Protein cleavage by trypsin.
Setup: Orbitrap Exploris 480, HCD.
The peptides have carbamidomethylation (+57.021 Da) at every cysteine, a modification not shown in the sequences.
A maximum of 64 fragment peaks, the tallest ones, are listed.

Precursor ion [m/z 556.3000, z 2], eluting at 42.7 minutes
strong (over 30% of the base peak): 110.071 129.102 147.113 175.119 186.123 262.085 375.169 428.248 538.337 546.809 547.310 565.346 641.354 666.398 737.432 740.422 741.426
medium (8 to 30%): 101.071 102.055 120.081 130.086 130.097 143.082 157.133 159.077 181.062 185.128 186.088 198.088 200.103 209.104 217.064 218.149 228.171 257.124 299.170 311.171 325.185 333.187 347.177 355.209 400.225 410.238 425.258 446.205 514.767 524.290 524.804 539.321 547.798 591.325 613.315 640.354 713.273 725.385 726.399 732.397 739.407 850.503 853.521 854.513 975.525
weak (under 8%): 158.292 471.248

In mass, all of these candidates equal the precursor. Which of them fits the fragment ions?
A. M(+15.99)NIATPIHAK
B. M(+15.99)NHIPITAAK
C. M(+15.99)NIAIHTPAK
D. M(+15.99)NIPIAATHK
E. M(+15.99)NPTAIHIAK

A; M(+15.99)NIATPIHAK. b and y ions with a match: 10 for A, 4 for B, 8 for C, 5 for D and 4 for E.

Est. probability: 99%
Fragment ions: immonium H 110.071; y1-H2O 129.102; y1-NH3 130.086; y1 147.113; b2-CH4SO 198.088; y2 218.149; b2 262.085; int. NIA 299.170; b3-CH4SO 311.171; y6-NH3(2+) 325.185; a3 347.177; y3 355.209; b3 375.169; b4 446.205; y5 565.346; y6 666.398; y7 737.432; y8 850.503